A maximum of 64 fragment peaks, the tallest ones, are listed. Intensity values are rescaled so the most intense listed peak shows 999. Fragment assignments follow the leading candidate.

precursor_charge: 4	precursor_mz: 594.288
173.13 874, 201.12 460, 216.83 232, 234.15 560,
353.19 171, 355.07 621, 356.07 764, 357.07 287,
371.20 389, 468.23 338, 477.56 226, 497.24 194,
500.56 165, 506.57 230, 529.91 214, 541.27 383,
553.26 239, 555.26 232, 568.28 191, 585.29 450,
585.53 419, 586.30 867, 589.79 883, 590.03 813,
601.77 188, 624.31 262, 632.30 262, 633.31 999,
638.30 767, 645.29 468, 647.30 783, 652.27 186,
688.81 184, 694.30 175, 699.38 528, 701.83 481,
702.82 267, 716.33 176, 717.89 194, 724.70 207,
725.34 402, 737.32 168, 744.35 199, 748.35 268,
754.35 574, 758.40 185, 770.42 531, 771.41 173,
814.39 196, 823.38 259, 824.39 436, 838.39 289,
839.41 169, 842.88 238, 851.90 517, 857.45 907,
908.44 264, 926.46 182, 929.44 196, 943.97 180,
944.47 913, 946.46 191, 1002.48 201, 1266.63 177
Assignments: nothing assigned
Ranked matches: unknown

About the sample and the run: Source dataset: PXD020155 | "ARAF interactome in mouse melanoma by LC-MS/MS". organism=Mus musculus. The sample: strain: NRAS-mutated mouse melanoma cells; material: cultured melanoma cells; medium: HAM F-12 with 10% fetal bovine serum; extract: anti-ARAF immunoprecipitation, on-bead tryptic digest. Peptides were generated by digestion with trypsin. Setup: Q Exactive HF-X, HCD.